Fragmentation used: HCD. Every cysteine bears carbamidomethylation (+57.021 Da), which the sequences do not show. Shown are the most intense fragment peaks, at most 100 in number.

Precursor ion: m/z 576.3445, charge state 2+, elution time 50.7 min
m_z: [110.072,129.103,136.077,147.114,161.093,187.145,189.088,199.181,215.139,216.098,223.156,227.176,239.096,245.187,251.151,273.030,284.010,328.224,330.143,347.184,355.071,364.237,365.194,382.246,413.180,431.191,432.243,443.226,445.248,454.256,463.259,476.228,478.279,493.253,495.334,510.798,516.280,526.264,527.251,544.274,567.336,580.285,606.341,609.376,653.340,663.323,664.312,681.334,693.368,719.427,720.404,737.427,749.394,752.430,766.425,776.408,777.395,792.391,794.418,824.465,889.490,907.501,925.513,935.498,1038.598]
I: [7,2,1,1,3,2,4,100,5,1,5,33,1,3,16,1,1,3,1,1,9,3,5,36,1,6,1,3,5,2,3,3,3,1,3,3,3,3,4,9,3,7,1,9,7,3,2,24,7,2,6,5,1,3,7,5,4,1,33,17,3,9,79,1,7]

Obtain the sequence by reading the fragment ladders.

Converting the precursor at m/z 576.3445 (2+) to neutral mass gives 1150.674 Da.

Reading the y ions from the C-terminus, with water plus a proton (19.018) as the start:
y2 245.187: +226.169 = a mass that would fit L/I + L/I
y3 382.246: +137.059 = H
y4 495.334: +113.088 = L/I
y5 609.376: +114.042 = N
y6 737.427: +128.051 = Q
y7 824.465: +87.038 = S
y8 925.513: +101.048 = T
y9 1038.598: +113.085 = L/I
From the last y ion to the intact peptide (MH+): 113.08 = L/I

The b ladder begins at 1.007 (a proton) and is read from the N-terminus:
b2 227.176: +226.169 = a mass that would fit L/I + L/I
b3 328.224: +101.048 = T
b(n) 907.501: +579.277 = a stretch of undetermined residues
From the last b ion to the whole peptide (MH+, less water): 226.17 = a mass that would fit L/I + L/I

What the steps support is LLTSQNLH{226.169}; they leave the rest open. L is written for L/I.

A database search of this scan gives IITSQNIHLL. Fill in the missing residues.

- LL: calculated 226.168, observed 226.169
The peptide's calculated mass is 1150.671 Da.

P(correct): 99%
Peak identities:
110.072: imm. H
161.093: TS-CO internal
187.145: IT-CO internal
189.088: TS internal
199.181: a2
215.139: IT internal
216.098: SQ internal
223.156: IH-CO internal
227.176: b2
245.187: y2
251.151: IH internal
328.224: b3
330.143: SQN internal
364.237: y3-H2O
365.194: NIH internal
382.246: y3
431.191: TSQN internal
443.226: SQNI internal
445.248: b8-H2O 2+
454.256: b8 2+
463.259: y8 2+
478.279: NIHL internal
493.253: QNIH internal
495.334: y4
510.798: b9 2+
567.336: precursor-H2O 2+
609.376: y5
720.404: y6-NH3
737.427: y6
752.430: b7-H2O
824.465: y7
889.490: b8-H2O
907.501: b8
925.513: y8
1038.598: y9